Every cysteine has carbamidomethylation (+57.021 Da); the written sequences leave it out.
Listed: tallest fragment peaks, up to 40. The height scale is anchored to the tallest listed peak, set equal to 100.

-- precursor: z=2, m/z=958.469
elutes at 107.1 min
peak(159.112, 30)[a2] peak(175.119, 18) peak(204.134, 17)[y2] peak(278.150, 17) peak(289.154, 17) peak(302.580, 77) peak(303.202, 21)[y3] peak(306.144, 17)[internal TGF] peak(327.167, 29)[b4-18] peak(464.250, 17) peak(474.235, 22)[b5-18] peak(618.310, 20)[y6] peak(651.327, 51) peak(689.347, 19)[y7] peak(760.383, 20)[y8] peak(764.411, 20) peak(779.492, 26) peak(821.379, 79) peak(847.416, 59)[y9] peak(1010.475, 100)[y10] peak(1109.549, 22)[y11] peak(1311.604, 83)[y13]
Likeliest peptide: SVTGFLSDVYSAAADEVGK
Estimated probability: 99%
Matched intensity: 59%
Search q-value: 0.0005
Taxon: Cajanus cajan
Precursor neutral mass: 1914.923 Da

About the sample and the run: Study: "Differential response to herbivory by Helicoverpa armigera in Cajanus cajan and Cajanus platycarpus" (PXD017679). The sample originates from Cajanus cajan. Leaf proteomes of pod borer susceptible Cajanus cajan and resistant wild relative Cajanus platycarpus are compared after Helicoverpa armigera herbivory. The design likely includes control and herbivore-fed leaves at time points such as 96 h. Leaf protein extraction, FASP digestion with trypsin, C18 stage-tip cleanup, LC-MS/MS on Q Exactive HF. Recorded for this sample: material: leaf. The peptides come from proteins digested with trypsin. Instrument = Q Exactive HF.